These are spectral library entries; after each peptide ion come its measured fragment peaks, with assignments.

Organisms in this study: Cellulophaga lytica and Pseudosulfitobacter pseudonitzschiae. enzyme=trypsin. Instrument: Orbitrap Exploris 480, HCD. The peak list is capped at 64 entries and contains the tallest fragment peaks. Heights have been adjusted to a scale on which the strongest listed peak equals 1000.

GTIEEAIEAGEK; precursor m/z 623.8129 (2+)
mz: 110.071 | rel_int: 50
mz: 113.071 | rel_int: 47
mz: 120.081 | rel_int: 338
mz: 129.102 | rel_int: 261 | annotation: y1-H2O
mz: 131.081 | rel_int: 78 | annotation: a2
mz: 141.066 | rel_int: 54 | annotation: b2-H2O
mz: 147.113 | rel_int: 98 | annotation: y1
mz: 159.077 | rel_int: 107 | annotation: b2
mz: 175.119 | rel_int: 86
mz: 185.165 | rel_int: 136
mz: 187.145 | rel_int: 62
mz: 201.087 | rel_int: 72
mz: 213.160 | rel_int: 123
mz: 215.139 | rel_int: 136
mz: 216.134 | rel_int: 69
mz: 219.150 | rel_int: 73
mz: 226.155 | rel_int: 89
mz: 233.165 | rel_int: 707
mz: 243.134 | rel_int: 198
mz: 244.165 | rel_int: 279 | annotation: a3
mz: 247.143 | rel_int: 72
mz: 254.150 | rel_int: 344 | annotation: b3-H2O
mz: 261.160 | rel_int: 1000
mz: 262.153 | rel_int: 270
mz: 286.176 | rel_int: 57
mz: 303.167 | rel_int: 47
mz: 333.176 | rel_int: 120 | annotation: y3
mz: 360.228 | rel_int: 520
mz: 372.178 | rel_int: 59 | annotation: IEE internal
mz: 372.260 | rel_int: 66
mz: 383.192 | rel_int: 47 | annotation: b4-H2O
mz: 401.203 | rel_int: 61 | annotation: b4
mz: 402.701 | rel_int: 76
mz: 404.214 | rel_int: 274 | annotation: y4
mz: 443.212 | rel_int: 50 | annotation: IEEA internal
mz: 443.772 | rel_int: 70
mz: 445.319 | rel_int: 50
mz: 473.313 | rel_int: 135
mz: 493.306 | rel_int: 185
mz: 515.246 | rel_int: 88 | annotation: y5-H2O
mz: 533.256 | rel_int: 327 | annotation: y5
mz: 546.326 | rel_int: 131
mz: 559.283 | rel_int: 169
mz: 566.843 | rel_int: 103
mz: 614.798 | rel_int: 407
mz: 643.372 | rel_int: 79
mz: 646.341 | rel_int: 306 | annotation: y6
mz: 660.368 | rel_int: 532
mz: 662.358 | rel_int: 49
mz: 717.378 | rel_int: 489 | annotation: y7
mz: 773.452 | rel_int: 694
mz: 828.409 | rel_int: 101 | annotation: y8-H2O
mz: 846.421 | rel_int: 717 | annotation: y8
mz: 886.537 | rel_int: 736
mz: 916.409 | rel_int: 88
mz: 957.456 | rel_int: 197 | annotation: y9-H2O
mz: 975.462 | rel_int: 855 | annotation: y9
mz: 985.636 | rel_int: 513
mz: 986.626 | rel_int: 262
mz: 1022.553 | rel_int: 62
mz: 1033.504 | rel_int: 48
mz: 1034.513 | rel_int: 68
mz: 1088.549 | rel_int: 154 | annotation: y10
mz: 1132.671 | rel_int: 72
Probability correct: 99%

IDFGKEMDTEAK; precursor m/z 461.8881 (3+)
mz: 102.055 | rel_int: 107 | annotation: imm(E)
mz: 120.081 | rel_int: 391 | annotation: imm(F)
mz: 129.102 | rel_int: 920 | annotation: y1-H2O
mz: 130.086 | rel_int: 214 | annotation: y1-NH3
mz: 136.076 | rel_int: 111
mz: 147.113 | rel_int: 429 | annotation: y1
mz: 157.134 | rel_int: 75
mz: 175.120 | rel_int: 61
mz: 183.114 | rel_int: 222
mz: 185.130 | rel_int: 53
mz: 185.164 | rel_int: 94
mz: 186.124 | rel_int: 369 | annotation: GK internal
mz: 200.139 | rel_int: 114 | annotation: y2-H2O
mz: 201.124 | rel_int: 328 | annotation: a2
mz: 213.159 | rel_int: 101
mz: 218.150 | rel_int: 583 | annotation: y2
mz: 229.118 | rel_int: 323 | annotation: b2
mz: 235.108 | rel_int: 502 | annotation: DF-CO internal
mz: 237.125 | rel_int: 46
mz: 242.151 | rel_int: 59
mz: 250.120 | rel_int: 47
mz: 263.103 | rel_int: 243 | annotation: DF internal
mz: 329.183 | rel_int: 76 | annotation: y3-H2O
mz: 347.193 | rel_int: 59 | annotation: y3
mz: 349.151 | rel_int: 45
mz: 429.090 | rel_int: 47
mz: 444.238 | rel_int: 63
mz: 448.240 | rel_int: 395 | annotation: y4
mz: 452.745 | rel_int: 51
mz: 465.722 | rel_int: 52
mz: 467.714 | rel_int: 72 | annotation: y8-NH3^2
mz: 476.225 | rel_int: 225 | annotation: y8^2
mz: 495.730 | rel_int: 51 | annotation: y9-H2O^2
mz: 504.737 | rel_int: 549 | annotation: y9^2
mz: 559.252 | rel_int: 54
mz: 561.237 | rel_int: 78
mz: 563.267 | rel_int: 247 | annotation: y5
mz: 565.296 | rel_int: 60
mz: 569.265 | rel_int: 63 | annotation: y10-H2O^2
mz: 577.266 | rel_int: 91
mz: 578.272 | rel_int: 1000 | annotation: y10^2
mz: 599.363 | rel_int: 78
mz: 626.784 | rel_int: 134 | annotation: y11-H2O^2
mz: 627.277 | rel_int: 149 | annotation: y11-NH3^2
mz: 635.785 | rel_int: 968 | annotation: y11^2
mz: 657.425 | rel_int: 62
mz: 663.318 | rel_int: 97
mz: 688.308 | rel_int: 69
mz: 694.309 | rel_int: 384 | annotation: y6
mz: 708.301 | rel_int: 135
mz: 734.306 | rel_int: 51
mz: 749.423 | rel_int: 48
mz: 791.331 | rel_int: 78
mz: 805.338 | rel_int: 176 | annotation: y7-H2O
mz: 806.331 | rel_int: 59 | annotation: y7-NH3
mz: 817.347 | rel_int: 86
mz: 823.350 | rel_int: 918 | annotation: y7
mz: 862.378 | rel_int: 58
mz: 930.441 | rel_int: 150
mz: 938.396 | rel_int: 53
mz: 951.444 | rel_int: 116 | annotation: y8
mz: 1008.465 | rel_int: 409 | annotation: y9
mz: 1053.421 | rel_int: 73
mz: 1124.465 | rel_int: 47
Probability correct: 99%

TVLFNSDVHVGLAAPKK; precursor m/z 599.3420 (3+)
mz: 101.071 | rel_int: 63
mz: 104.053 | rel_int: 43
mz: 110.071 | rel_int: 96 | annotation: imm(H)
mz: 120.081 | rel_int: 124 | annotation: imm(F)
mz: 129.102 | rel_int: 302 | annotation: y1-H2O
mz: 130.086 | rel_int: 45 | annotation: y1-NH3
mz: 147.113 | rel_int: 100 | annotation: y1
mz: 173.129 | rel_int: 1000 | annotation: a2
mz: 185.165 | rel_int: 38
mz: 201.124 | rel_int: 539 | annotation: b2
mz: 226.155 | rel_int: 157 | annotation: PK internal
mz: 233.165 | rel_int: 152 | annotation: LF-CO internal
mz: 244.166 | rel_int: 114
mz: 255.146 | rel_int: 38
mz: 261.161 | rel_int: 66 | annotation: LF internal
mz: 262.118 | rel_int: 39 | annotation: FN internal
mz: 275.208 | rel_int: 48 | annotation: y2
mz: 289.162 | rel_int: 52
mz: 314.208 | rel_int: 100 | annotation: b3
mz: 372.261 | rel_int: 184 | annotation: y3
mz: 396.739 | rel_int: 42
mz: 443.297 | rel_int: 65 | annotation: y4
mz: 460.789 | rel_int: 38 | annotation: y9^2
mz: 484.325 | rel_int: 52
mz: 510.321 | rel_int: 41 | annotation: y10^2
mz: 519.313 | rel_int: 45
mz: 549.316 | rel_int: 42
mz: 556.354 | rel_int: 62
mz: 593.983 | rel_int: 60
mz: 611.353 | rel_int: 76 | annotation: y12^2
mz: 629.325 | rel_int: 76
mz: 655.417 | rel_int: 51
mz: 657.840 | rel_int: 49
mz: 659.868 | rel_int: 41 | annotation: y13-NH3^2
mz: 668.373 | rel_int: 342 | annotation: y13^2
mz: 677.853 | rel_int: 55
mz: 678.866 | rel_int: 42
mz: 684.443 | rel_int: 188 | annotation: y7
mz: 685.455 | rel_int: 61
mz: 700.301 | rel_int: 44
mz: 713.357 | rel_int: 47
mz: 721.873 | rel_int: 38
mz: 733.404 | rel_int: 108
mz: 741.909 | rel_int: 443 | annotation: y14^2
mz: 748.384 | rel_int: 61
mz: 778.409 | rel_int: 42
mz: 783.513 | rel_int: 105 | annotation: y8
mz: 783.925 | rel_int: 40
mz: 789.936 | rel_int: 65 | annotation: y15-NH3^2
mz: 792.484 | rel_int: 38
mz: 798.451 | rel_int: 554 | annotation: y15^2
mz: 813.390 | rel_int: 65
mz: 842.418 | rel_int: 67
mz: 912.452 | rel_int: 61
mz: 920.570 | rel_int: 166 | annotation: y9
mz: 964.482 | rel_int: 55
mz: 969.481 | rel_int: 50
mz: 1019.642 | rel_int: 58 | annotation: y10
mz: 1111.547 | rel_int: 74
mz: 1134.657 | rel_int: 40 | annotation: y11
mz: 1153.591 | rel_int: 47
mz: 1221.696 | rel_int: 51 | annotation: y12
mz: 1224.641 | rel_int: 84
mz: 1335.752 | rel_int: 50 | annotation: y13
Probability correct: 99%